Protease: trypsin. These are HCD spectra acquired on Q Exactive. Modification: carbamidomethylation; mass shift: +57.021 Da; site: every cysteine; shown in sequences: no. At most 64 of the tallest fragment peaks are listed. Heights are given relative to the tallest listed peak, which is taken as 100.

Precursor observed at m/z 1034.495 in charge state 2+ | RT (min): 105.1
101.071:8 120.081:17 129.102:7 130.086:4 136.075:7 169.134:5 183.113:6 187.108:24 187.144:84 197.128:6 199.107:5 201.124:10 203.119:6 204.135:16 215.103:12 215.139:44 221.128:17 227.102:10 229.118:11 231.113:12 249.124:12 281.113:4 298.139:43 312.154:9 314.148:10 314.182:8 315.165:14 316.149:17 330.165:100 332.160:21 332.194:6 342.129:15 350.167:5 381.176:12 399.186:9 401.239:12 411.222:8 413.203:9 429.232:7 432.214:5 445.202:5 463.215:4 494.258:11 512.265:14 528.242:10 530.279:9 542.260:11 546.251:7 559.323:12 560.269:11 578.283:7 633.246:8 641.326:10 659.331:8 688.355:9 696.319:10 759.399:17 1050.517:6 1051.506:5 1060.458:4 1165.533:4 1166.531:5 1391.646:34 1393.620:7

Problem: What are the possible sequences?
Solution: TIDVTFPEDYQAENLQGK
How sure: near certain
Competing matches: -

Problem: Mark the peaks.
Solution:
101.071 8 imm. Q
120.081 17 imm. F
129.102 7 y1-H2O
130.086 4 y1-NH3
136.075 7 imm. Y
169.134 5 ?
183.113 6 int(VT-H2O)
187.108 24 y2-NH3
187.144 84 a2
197.128 6 b2-H2O
199.107 5 int(PE-CO)
201.124 10 int(VT)
203.119 6 ?
204.135 16 y2
215.103 12 int(DV)
215.139 44 b2
221.128 17 int(TF-CO)
227.102 10 int(PE)
229.118 11 int(ID)
231.113 12 int(TF-H2O)
249.124 12 int(TF)
281.113 4 ?
298.139 43 int(DVT-H2O)
312.154 9 b3-H2O
314.148 10 ?
314.182 8 y3-H2O
315.165 14 y3-NH3
316.149 17 int(DVT)
330.165 100 b3
332.160 21 ?
332.194 6 y3
342.129 15 int(PED)
350.167 5 ?
381.176 12 ?
399.186 9 ?
401.239 12 a4
411.222 8 b4-H2O
413.203 9 ?
429.232 7 b4
432.214 5 ?
445.202 5 ?
463.215 4 int(DVTF)
494.258 11 ?
512.265 14 b5-H2O
528.242 10 ?
530.279 9 b5
542.260 11 ?
546.251 7 ?
559.323 12 y5
560.269 11 ?
578.283 7 ?
633.246 8 int(PEDYQ)
641.326 10 ?
659.331 8 b6-H2O
688.355 9 y6
696.319 10 y12++
759.399 17 y7
1050.517 6 y9
1051.506 5 ?
1060.458 4 ?
1165.533 4 y10
1166.531 5 y10 13C
1391.646 34 y12
1393.620 7 ?